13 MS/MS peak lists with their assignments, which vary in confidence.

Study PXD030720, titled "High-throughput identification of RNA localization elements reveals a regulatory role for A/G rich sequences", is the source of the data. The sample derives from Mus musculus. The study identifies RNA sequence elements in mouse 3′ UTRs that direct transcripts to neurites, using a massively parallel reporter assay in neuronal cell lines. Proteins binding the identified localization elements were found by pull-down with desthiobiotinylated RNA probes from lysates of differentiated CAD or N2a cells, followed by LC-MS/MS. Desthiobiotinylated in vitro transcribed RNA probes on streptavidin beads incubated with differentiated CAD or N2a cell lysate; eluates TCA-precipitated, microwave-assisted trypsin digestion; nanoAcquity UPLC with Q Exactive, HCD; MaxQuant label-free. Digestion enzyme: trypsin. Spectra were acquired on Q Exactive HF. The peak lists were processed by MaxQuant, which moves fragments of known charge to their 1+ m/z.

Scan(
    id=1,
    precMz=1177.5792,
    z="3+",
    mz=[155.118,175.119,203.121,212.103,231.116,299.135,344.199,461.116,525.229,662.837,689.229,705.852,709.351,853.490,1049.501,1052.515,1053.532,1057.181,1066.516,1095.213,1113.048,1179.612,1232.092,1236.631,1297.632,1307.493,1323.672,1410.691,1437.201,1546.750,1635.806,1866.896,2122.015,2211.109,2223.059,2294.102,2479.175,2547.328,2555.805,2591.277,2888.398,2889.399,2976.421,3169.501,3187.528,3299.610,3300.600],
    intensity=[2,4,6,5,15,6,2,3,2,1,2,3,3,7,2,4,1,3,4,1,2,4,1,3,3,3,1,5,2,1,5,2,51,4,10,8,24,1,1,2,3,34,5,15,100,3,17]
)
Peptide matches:
* VMLPNSPEALGQATPGTSSGPGASSGPGGDHSELIVR [90%]
Elemental formula: C148H240N44O54S | Share of listed intensity explained: 88% | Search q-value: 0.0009 | Observed mass: 3529.716 Da | Order not shown by the fragments: V1-M2, P4-N5, P7-L10, G11-Q12, P15-T17, S18-G20, P21-A23, P27-D30, H31-V36
Peak labels: 175.119 -> y_1 | 853.490 -> y_7 | 1179.612 -> y_11 | 1236.631 -> y_12 | 1323.672 -> y_13 | 1410.691 -> y_14 | 705.852 -> y_14^2 | 1635.806 -> y_17 | 1866.896 -> y_20 | 2122.015 -> y_23 | 2223.059 -> y_24 | 2294.102 -> y_25 | 2479.175 -> y_27 | 2889.399 -> y_31 | 2976.421 -> y_32 | 3187.528 -> y_34 | 3300.600 -> y_35 | 231.116 -> b_2 | 344.199 -> b_3 | 1052.515 -> y_23-18^2 | 3169.501 -> y_34-18 | 1546.750 -> b_16-17 | 203.121 -> a_2 | 212.103 -> internal-PN | 299.135 -> internal-PNS | 525.229 -> internal-PNSPE

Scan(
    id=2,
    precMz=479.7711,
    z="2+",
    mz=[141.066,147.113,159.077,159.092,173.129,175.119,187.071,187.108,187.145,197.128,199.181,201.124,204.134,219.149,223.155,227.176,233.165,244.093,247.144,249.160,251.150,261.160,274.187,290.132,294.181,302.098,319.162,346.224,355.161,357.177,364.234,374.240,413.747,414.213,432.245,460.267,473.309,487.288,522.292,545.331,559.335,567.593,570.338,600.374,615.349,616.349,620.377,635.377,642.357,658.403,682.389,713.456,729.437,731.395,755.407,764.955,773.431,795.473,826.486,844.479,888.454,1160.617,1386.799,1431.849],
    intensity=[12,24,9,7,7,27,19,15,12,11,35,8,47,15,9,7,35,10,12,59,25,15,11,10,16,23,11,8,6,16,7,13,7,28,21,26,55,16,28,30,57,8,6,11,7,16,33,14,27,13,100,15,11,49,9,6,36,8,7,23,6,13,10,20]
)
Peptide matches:
* YLHLLDGK [99%]
Elemental formula: C45H71N11O12 | Share of listed intensity explained: 29% | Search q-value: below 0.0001 | Observed mass: 957.528 Da | Order not shown by the fragments: none
Peak labels: 147.113 -> y_1 | 204.134 -> y_2 | 319.162 -> y_3 | 432.245 -> y_4 | 545.331 -> y_5 | 682.389 -> y_6 | 795.473 -> y_7 | 414.213 -> b_3 | 755.407 -> b_6 | 187.108 -> y_2-17 | 249.160 -> a_2 | 364.234 -> internal-LHL

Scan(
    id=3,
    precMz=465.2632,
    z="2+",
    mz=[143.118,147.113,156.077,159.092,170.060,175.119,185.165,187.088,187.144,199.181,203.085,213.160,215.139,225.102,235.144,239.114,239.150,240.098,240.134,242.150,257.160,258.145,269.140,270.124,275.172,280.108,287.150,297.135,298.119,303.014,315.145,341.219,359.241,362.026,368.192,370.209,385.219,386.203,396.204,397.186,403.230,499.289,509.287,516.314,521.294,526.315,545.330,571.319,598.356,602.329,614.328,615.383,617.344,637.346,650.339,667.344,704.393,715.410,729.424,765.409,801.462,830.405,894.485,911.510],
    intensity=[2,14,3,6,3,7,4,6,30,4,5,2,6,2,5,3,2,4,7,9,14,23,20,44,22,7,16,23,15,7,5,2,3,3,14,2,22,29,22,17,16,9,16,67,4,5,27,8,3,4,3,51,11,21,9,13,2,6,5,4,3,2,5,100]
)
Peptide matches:
* QWVLQQK [99%]
Elemental formula: C43H68N12O11 | Share of listed intensity explained: 53% | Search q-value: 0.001 | Observed mass: 928.512 Da | Order not shown by the fragments: none
Peak labels: 147.113 -> y_1 | 275.172 -> y_2 | 403.230 -> y_3 | 516.314 -> y_4 | 615.383 -> y_5 | 801.462 -> y_6 | 315.145 -> b_2 | 257.160 -> y_2-18 | 258.145 -> y_2-17 | 385.219 -> y_3-18 | 386.203 -> y_3-17 | 499.289 -> y_4-17 | 598.356 -> y_5-17 | 297.135 -> b_2-18 | 298.119 -> b_2-17 | 396.204 -> b_3-18 | 397.186 -> b_3-17 | 509.287 -> b_4-18 | 637.346 -> b_5-18 | 765.409 -> b_6-18 | 287.150 -> a_2 | 185.165 -> internal-VL-28 | 213.160 -> internal-VL | 242.150 -> internal-LQ | 341.219 -> internal-VLQ | 370.209 -> internal-LQQ | 159.092 -> Imm-W

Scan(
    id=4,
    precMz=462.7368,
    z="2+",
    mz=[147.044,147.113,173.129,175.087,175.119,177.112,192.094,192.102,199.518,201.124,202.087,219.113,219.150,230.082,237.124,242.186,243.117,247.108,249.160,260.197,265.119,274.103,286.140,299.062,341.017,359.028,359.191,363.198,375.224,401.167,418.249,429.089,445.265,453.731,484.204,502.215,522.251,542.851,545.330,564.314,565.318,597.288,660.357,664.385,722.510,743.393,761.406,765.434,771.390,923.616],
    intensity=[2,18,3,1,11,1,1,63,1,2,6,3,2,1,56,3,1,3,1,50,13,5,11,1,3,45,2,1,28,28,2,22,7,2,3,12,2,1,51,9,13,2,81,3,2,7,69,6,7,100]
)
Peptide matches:
* YTDGIDLK [99%]
Elemental formula: C41H65N9O15 | Share of listed intensity explained: 55% | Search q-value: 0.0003 | Observed mass: 923.459 Da | Order not shown by the fragments: G4-I5
Peak labels: 147.113 -> y_1 | 260.197 -> y_2 | 375.224 -> y_3 | 545.330 -> y_5 | 660.357 -> y_6 | 761.406 -> y_7 | 265.119 -> b_2 | 242.186 -> y_2-18 | 743.393 -> y_7-18 | 247.108 -> b_2-18 | 237.124 -> a_2 | 453.731 -> precursor-18^2 | 274.103 -> internal-TDG | 286.140 -> internal-DGI | 401.167 -> internal-DGID

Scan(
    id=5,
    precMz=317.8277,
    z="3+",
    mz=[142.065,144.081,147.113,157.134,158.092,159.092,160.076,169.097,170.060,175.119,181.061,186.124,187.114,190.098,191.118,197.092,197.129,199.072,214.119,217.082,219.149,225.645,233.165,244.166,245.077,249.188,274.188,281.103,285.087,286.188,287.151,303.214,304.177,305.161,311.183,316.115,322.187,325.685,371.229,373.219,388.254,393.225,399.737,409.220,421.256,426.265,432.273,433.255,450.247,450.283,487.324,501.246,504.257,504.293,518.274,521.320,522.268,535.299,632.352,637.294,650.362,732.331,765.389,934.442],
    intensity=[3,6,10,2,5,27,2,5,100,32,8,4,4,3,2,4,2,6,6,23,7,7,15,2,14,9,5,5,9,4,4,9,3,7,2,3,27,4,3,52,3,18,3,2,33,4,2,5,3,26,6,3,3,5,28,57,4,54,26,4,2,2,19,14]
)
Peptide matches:
* WDEAFRK [99%]
Elemental formula: C44H62N12O12 | Share of listed intensity explained: 27% | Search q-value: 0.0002 | Observed mass: 950.461 Da | Order not shown by the fragments: none
Peak labels: 147.113 -> y_1 | 303.214 -> y_2 | 450.283 -> y_3 | 225.645 -> y_3^2 | 521.320 -> y_4 | 650.362 -> y_5 | 325.685 -> y_5^2 | 765.389 -> y_6 | 286.188 -> y_2-17 | 432.273 -> y_3-18 | 433.255 -> y_3-17 | 504.293 -> y_4-17 | 632.352 -> y_5-18 | 316.115 -> internal-DEA | 504.257 -> internal-EAFR | 159.092 -> Imm-W

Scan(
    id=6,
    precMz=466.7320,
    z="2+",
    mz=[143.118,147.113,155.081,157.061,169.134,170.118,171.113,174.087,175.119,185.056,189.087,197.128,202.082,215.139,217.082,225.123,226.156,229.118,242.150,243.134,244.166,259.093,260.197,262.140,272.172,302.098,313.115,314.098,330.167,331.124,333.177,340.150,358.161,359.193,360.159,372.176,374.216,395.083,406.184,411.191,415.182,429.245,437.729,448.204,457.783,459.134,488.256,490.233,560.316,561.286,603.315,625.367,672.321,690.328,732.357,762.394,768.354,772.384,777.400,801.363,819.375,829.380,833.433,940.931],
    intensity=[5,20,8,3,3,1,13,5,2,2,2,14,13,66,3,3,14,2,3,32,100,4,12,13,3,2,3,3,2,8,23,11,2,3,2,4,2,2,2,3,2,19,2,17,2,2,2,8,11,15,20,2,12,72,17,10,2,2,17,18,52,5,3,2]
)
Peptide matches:
* LEELDADK [99%]
Elemental formula: C39H65N9O17 | Share of listed intensity explained: 51% | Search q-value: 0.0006 | Observed mass: 931.449 Da | Order not shown by the fragments: none
Peak labels: 147.113 -> y_1 | 262.140 -> y_2 | 333.177 -> y_3 | 448.204 -> y_4 | 561.286 -> y_5 | 690.328 -> y_6 | 819.375 -> y_7 | 243.134 -> b_2 | 372.176 -> b_3 | 672.321 -> y_6-18 | 801.363 -> y_7-18 | 225.123 -> b_2-18 | 215.139 -> a_2 | 229.118 -> internal-LD | 259.093 -> internal-EE | 302.098 -> internal-DAD | 340.150 -> internal-ELD-18 | 358.161 -> internal-ELD | 415.182 -> internal-LDAD

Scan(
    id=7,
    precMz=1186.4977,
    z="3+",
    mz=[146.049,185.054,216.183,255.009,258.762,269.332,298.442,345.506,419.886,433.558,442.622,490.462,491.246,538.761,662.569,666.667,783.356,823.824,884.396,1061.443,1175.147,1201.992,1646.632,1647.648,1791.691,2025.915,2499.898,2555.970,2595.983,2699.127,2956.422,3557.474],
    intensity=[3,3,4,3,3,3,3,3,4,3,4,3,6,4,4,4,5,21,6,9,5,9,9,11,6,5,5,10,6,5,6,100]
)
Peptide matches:
* TPGDFNYAYQKPENAAGSPDEEDYDYESQEK [60%]
Observed mass: 3556.471 Da
Peak labels: 491.246 -> y_4 | 783.356 -> y_6 | 1061.443 -> y_8 | 1646.632 -> y_13 | 823.824 -> y_13^2 | 884.396 -> b_16^2 | 3557.474 -> precursor | 1647.648 -> y_13 13C

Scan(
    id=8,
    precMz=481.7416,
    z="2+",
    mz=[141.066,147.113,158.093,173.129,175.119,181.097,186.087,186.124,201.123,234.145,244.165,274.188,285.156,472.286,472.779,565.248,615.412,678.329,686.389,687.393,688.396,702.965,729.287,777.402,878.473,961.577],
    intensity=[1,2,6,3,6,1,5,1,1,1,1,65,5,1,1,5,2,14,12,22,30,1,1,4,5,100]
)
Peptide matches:
* NAVLSEDSK [90%]
Elemental formula: C39H67N11O17 | Share of listed intensity explained: 14% | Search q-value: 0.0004 | Observed mass: 961.469 Da | Order not shown by the fragments: N1-A2, S5-D7
Peak labels: 147.113 -> y_1 | 234.145 -> y_2 | 565.248 -> y_5 | 678.329 -> y_6 | 777.402 -> y_7 | 186.087 -> b_2 | 285.156 -> b_3 | 158.093 -> a_2

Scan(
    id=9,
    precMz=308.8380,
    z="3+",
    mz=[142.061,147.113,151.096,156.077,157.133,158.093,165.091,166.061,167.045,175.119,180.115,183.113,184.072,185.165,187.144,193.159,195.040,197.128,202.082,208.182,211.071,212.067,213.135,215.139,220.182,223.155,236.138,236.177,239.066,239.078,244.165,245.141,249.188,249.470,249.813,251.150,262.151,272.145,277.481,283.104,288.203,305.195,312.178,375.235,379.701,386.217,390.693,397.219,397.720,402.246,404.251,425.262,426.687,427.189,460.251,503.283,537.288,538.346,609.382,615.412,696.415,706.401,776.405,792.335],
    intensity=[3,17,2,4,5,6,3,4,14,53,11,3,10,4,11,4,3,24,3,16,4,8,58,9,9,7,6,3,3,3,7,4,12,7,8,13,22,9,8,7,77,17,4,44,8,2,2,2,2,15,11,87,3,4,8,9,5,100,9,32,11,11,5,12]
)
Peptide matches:
* NNSAIHIR [99%]
Elemental formula: C38H65N15O12 | Share of listed intensity explained: 52% | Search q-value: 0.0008 | Observed mass: 923.492 Da | Order not shown by the fragments: none
Peak labels: 175.119 -> y_1 | 288.203 -> y_2 | 425.262 -> y_3 | 213.135 -> y_3^2 | 538.346 -> y_4 | 609.382 -> y_5 | 305.195 -> y_5^2 | 696.415 -> y_6 | 158.093 -> y_1-17 | 397.219 -> y_7-17^2 | 212.067 -> b_2-17 | 184.072 -> internal-NS-18 | 202.082 -> internal-NS | 223.155 -> internal-IH-28 | 251.150 -> internal-IH

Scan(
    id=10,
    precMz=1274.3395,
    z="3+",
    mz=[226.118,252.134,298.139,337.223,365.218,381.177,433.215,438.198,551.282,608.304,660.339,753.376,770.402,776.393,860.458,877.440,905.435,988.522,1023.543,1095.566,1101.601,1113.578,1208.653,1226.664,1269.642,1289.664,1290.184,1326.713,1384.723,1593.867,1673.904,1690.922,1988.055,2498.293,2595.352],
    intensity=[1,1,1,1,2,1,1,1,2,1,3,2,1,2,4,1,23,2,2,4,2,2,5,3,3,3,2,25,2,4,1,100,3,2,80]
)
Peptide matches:
* VLDLSGNALETLPPGEGLGPAEPPGLPQLQSLNLSGNR [90%]
Elemental formula: C167H274N46O56 | Share of listed intensity explained: 87% | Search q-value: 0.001 | Observed mass: 3819.997 Da | Order not shown by the fragments: V1-A8, L9-T11, P14-G19, P20-E22, P24-L26, P27-Q28, S31-L32, N33-L34, S35-R38
Peak labels: 433.215 -> y_4 | 660.339 -> y_6 | 860.458 -> y_8 | 988.522 -> y_9 | 1101.601 -> y_10 | 1326.713 -> y_12 | 1593.867 -> y_15 | 1690.922 -> y_16 | 1988.055 -> y_19 | 2498.293 -> y_25 | 2595.352 -> y_26 | 770.402 -> b_8 | 1113.578 -> b_11 | 1226.664 -> b_12 | 1673.904 -> y_16-17 | 1289.664 -> y_26-17^2 | 753.376 -> b_8-17 | 1095.566 -> b_11-18 | 1208.653 -> b_12-18 | 226.118 -> internal-PQ | 252.134 -> internal-PPG | 298.139 -> internal-PAE | 365.218 -> internal-LPPG | 381.177 -> internal-PPGE | 438.198 -> internal-PPGEG | 551.282 -> internal-PPGEGL

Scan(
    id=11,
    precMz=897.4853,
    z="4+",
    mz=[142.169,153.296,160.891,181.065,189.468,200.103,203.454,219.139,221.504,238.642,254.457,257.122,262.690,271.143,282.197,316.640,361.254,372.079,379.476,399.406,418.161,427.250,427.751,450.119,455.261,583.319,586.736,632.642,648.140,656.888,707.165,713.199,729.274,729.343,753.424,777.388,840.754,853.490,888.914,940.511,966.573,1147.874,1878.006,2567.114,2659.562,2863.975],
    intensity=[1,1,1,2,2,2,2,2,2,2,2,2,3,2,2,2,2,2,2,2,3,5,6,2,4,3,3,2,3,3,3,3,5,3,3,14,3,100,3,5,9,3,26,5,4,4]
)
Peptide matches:
* AQAALQAVSAVQSGNLSLPGATANEGTLLPGQSPVLR [60%]
Observed mass: 3585.912 Da
Peak labels: 853.490 -> y_8 | 427.250 -> y_8^2 | 966.573 -> y_9 | 1878.006 -> y_19 | 200.103 -> b_2 | 271.143 -> b_3 | 455.261 -> b_5 | 583.319 -> b_6 | 753.424 -> b_8

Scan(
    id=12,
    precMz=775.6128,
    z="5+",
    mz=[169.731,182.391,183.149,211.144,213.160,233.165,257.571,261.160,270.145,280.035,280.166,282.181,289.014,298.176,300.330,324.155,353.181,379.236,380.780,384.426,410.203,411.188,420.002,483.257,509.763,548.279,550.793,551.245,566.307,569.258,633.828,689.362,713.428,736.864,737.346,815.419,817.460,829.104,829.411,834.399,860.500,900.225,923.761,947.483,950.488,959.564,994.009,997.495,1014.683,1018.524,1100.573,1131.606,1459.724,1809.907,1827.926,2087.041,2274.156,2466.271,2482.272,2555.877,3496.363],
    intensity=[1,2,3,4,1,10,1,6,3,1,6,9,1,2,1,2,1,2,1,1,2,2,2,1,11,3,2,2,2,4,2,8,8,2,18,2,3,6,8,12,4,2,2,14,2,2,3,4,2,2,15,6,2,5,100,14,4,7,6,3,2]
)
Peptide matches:
* IFPPESSAPAPLALPLSVTSAPTAVNSSAPADKPLSNMK [90%]
Elemental formula: C173H281N43O55S | Share of listed intensity explained: 62% | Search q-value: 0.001 | Observed mass: 3873.028 Da | Order not shown by the fragments: I1-F2, P3-A8, P9-A10, P11-V18, T19-A21, P22-T23, A24-V25, N26-A29, P30-D32, P34-K39
Peak labels: 689.362 -> y_6 | 817.460 -> y_7 | 1100.573 -> y_10 | 550.793 -> y_10^2 | 1459.724 -> y_14 | 815.419 -> y_16^2 | 1827.926 -> y_18 | 2087.041 -> y_21 | 261.160 -> b_2 | 829.411 -> b_8 | 997.495 -> b_10 | 1809.907 -> y_18-18 | 2466.271 -> y_25-17 | 233.165 -> a_2 | 183.149 -> internal-PL-28 | 211.144 -> internal-PL | 270.145 -> internal-APT | 280.166 -> internal-PLS-18 | 282.181 -> internal-APL | 298.176 -> internal-PLS | 324.155 -> internal-PPE | 379.236 -> internal-PAPL | 411.188 -> internal-PPES | 483.257 -> internal-PTAVN | 569.258 -> internal-PPESSA

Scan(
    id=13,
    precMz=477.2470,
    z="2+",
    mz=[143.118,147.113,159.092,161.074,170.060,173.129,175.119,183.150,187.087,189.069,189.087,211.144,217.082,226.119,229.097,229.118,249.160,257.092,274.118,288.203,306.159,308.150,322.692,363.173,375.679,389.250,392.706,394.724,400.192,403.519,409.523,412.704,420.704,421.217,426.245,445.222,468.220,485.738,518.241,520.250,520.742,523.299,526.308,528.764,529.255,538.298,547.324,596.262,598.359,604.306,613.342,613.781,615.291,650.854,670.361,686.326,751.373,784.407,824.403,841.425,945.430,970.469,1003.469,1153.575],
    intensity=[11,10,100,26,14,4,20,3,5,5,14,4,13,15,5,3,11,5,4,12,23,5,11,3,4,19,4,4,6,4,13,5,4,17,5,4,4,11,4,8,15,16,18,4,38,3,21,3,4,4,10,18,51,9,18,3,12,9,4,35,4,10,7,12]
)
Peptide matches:
* LPQPPDMR [98%]
Elemental formula: C41H68N12O12S | Share of listed intensity explained: 15% | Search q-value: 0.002 | Observed mass: 952.479 Da | Order not shown by the fragments: P5-D6
Peak labels: 175.119 -> y_1 | 306.159 -> y_2 | 518.241 -> y_4 | 615.291 -> y_5 | 308.150 -> y_5^2 | 420.704 -> y_7^2 | 211.144 -> b_2 | 363.173 -> y_6-18^2 | 183.150 -> a_2